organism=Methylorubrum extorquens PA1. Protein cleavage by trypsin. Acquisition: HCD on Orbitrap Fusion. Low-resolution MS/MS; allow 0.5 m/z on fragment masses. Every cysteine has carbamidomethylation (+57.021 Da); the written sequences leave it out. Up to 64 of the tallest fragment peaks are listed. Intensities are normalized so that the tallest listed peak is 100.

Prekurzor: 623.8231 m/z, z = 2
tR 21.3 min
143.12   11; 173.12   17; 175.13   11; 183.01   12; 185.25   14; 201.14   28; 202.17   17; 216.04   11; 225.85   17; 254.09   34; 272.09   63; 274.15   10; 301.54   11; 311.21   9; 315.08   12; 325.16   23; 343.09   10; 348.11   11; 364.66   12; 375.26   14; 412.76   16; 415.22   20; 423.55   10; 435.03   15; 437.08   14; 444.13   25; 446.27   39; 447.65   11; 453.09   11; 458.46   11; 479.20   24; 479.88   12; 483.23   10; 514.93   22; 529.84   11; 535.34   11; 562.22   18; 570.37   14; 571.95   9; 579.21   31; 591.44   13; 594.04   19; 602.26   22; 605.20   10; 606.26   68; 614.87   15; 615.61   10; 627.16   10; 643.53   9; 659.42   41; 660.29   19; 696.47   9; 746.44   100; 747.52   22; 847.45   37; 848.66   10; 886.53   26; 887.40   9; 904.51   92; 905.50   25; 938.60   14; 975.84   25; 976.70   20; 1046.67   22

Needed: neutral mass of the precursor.
1245.632 Da, i.e. (m/z − 1.00728) × 2.

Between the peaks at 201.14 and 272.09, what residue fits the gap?
The gap comes to 70.95. The residue that fits is alanine (A), residue mass 71.04.

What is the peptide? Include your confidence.
EAAAGTSGGVATVR
ID confidence: firm, 99%

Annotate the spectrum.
{"175.13": "y1", "274.15": "y2", "375.26": "y3", "446.27": "y4", "602.26": "y6", "659.42": "y7", "746.44": "y8", "847.45": "y9", "904.51": "y10", "1046.67": "y12", "201.14": "b2", "272.09": "b3", "343.09": "b4", "886.53": "y10-H2O", "183.01": "b2-H2O", "254.09": "b3-H2O", "325.16": "b4-H2O", "483.23": "b6-H2O", "570.37": "b7-H2O", "173.12": "a2", "614.87": "precursor-H2O++", "660.29": "y7 isotope", "747.52": "y8 isotope", "887.40": "y10-H2O isotope", "905.50": "y10 isotope"}

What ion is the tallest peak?
Assignment for m/z 746.44: y8, i.e. the last 8 residues (SGGVATVR), charge 1+.

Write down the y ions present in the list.
y1, y2, y3, y4, y6, y7, y8, y9, y10 and y12.